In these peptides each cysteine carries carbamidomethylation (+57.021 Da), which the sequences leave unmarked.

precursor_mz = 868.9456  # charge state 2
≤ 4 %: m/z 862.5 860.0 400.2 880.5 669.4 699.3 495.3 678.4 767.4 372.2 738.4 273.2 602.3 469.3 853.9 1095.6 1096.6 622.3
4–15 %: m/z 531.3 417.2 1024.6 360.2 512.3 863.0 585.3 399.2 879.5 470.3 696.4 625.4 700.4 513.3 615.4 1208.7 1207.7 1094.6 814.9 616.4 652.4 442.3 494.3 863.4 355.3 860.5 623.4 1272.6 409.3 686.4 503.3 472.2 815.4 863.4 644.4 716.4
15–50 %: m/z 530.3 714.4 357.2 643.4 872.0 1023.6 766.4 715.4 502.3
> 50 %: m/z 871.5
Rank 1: SSGGAGIIAPSTDSLTFR (strong)
Monoisotopic mass: 1735.8741 Da
Intensity explained: 45%
Bonds covered: 7 of 17
From protein: Low-affinity phosphate transporter PHO91 (PHO91, P27514)
Position in protein: 392-409
Protein's organism: Saccharomyces cerevisiae
Neutral mass: 1735.877 Da
Peptide ends: one end was not made by the enzyme
Assignments: b5 = 360.2, b6-H2O = 399.2, b6 = 417.2, a7 = 502.3, b7-H2O = 512.3, b7 = 530.3, b7 13C = 531.3, a8 = 615.4, y5 = 623.4, b8-H2O = 625.4, b8 = 643.4, b8 13C = 644.4, a9 = 686.4, b9-H2O = 696.4, b9 = 714.4, b9 13C = 715.4, y6 = 738.4, prec-H2O^2 = 860.0, y9 = 1023.6, y9 13C = 1024.6, y10 = 1094.6, y10 13C = 1095.6, b13-H2O = 1096.6, y11 = 1207.7

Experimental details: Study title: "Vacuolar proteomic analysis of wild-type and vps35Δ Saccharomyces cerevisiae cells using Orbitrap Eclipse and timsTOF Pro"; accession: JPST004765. The sample was sourced from Saccharomyces cerevisiae. Vacuoles isolated from stationary-phase yeast cells; label-free LC-MS/MS acquired on Orbitrap Eclipse and timsTOF Pro for cross-validation. Experimental condition: strain: BY4741; material: isolated vacuoles; genotype: wild type; time: stationary phase. Digestion protease: trypsin. The fragment scans are low resolution (about ±0.5 m/z).